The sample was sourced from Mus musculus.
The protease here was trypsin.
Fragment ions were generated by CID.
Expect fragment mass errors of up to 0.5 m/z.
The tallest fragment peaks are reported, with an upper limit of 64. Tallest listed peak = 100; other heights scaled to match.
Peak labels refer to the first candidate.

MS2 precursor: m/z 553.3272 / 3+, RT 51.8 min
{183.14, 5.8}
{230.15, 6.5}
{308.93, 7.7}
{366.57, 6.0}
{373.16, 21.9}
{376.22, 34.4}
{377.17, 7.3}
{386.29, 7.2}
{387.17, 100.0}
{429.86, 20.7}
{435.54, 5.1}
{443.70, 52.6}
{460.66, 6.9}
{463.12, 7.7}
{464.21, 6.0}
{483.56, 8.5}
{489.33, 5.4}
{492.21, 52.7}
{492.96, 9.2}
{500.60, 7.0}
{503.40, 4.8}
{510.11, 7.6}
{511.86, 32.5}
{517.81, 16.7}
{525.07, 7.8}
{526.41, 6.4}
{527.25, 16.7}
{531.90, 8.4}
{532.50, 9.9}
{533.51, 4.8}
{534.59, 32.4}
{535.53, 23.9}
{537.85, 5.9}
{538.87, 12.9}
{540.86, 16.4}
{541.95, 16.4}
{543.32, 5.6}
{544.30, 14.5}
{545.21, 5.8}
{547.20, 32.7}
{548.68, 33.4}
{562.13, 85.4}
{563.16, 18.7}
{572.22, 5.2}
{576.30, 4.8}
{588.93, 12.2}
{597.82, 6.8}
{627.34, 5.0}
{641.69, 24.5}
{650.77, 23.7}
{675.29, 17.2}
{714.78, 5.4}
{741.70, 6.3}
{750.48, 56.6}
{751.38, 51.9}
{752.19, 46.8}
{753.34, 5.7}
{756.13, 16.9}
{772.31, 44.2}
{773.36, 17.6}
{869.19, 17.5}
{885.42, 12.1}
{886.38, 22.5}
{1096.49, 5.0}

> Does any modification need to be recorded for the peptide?
Yes, modified as follows: a TMT 6/10/11-plex tag on the N-terminus and a TMT 6/10/11-plex tag on K9.

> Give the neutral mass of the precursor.
1656.960 Da [(m/z − 1.00728) × 3].

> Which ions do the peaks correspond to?
376.22 -> y1 +K(+229.16), 562.13 -> y2 +W, 675.29 -> y3 +I, 772.31 -> y4 +P, 885.42 -> y5 +L, 572.22 -> y7++ +EE, 650.77 -> y8++ +R, 886.38 -> b5, 492.21 -> b6++ +P, 1096.49 -> b7 +I, 548.68 -> b7++, 544.30 -> y2-H2O, 627.34 -> b3-NH3, 387.17 -> b4++ or y4++, 443.70 -> b5++ or y5++, 483.56 -> b6-H2O++ or b6-NH3++, 547.20 -> precursor-H2O+++, 377.17 -> y1 isotope, 563.16 -> y2 isotope

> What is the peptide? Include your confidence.
(+229.16)-EREELPIWK(+229.16)
Probability correct: 0.99

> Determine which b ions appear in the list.
b5, b6 and b7.

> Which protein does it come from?
Putative pre-mRNA-splicing factor ATP-dependent RNA helicase DHX32 (Dhx32, Q8BZS9), residues 58 to 66.

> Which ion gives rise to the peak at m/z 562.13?
The ion observed at m/z 562.13 is y2. It represents the last 2 residues (WK), charge 1+.

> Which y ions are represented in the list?
y1, y2, y3, y4, y5, y7 and y8.